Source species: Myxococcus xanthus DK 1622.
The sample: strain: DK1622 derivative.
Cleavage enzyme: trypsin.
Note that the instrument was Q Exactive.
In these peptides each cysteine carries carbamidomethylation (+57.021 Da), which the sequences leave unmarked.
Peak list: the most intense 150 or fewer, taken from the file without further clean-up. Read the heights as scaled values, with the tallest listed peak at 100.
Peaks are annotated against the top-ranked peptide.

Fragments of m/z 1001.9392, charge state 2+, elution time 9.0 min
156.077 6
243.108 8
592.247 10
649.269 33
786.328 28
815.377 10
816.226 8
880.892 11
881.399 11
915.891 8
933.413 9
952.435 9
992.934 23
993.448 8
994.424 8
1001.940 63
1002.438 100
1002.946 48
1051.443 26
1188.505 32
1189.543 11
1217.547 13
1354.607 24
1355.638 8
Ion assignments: 156.077 y1 | 243.108 y2 | 592.247 y5 | 649.269 y6 | 786.328 y7 | 815.377 b8 | 880.892 b17²⁺ | 881.399 b17²⁺ iso1 | 952.435 b9 | 992.934 p-H2O²⁺ | 994.424 y9 | 1001.940 p²⁺ | 1002.438 p²⁺ iso1 | 1002.946 p²⁺ iso2 | 1051.443 y10 | 1188.505 y11 | 1217.547 b12 | 1354.607 b13
Proposed sequence: AATAEELEHGHAHGPHDSH (confidence 90%)
Modifications: none
Elemental formula: C83H119N29O30
Theoretical neutral mass: 2001.8678 Da
Precursor mass error: -2.0 ppm
Backbone bonds with an ion: 8 of 18
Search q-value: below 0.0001
Species: Myxococcus xanthus
Observed mass: 2001.864 Da
Stretches of unproven order: A1-E8, H11-A12, P15-D17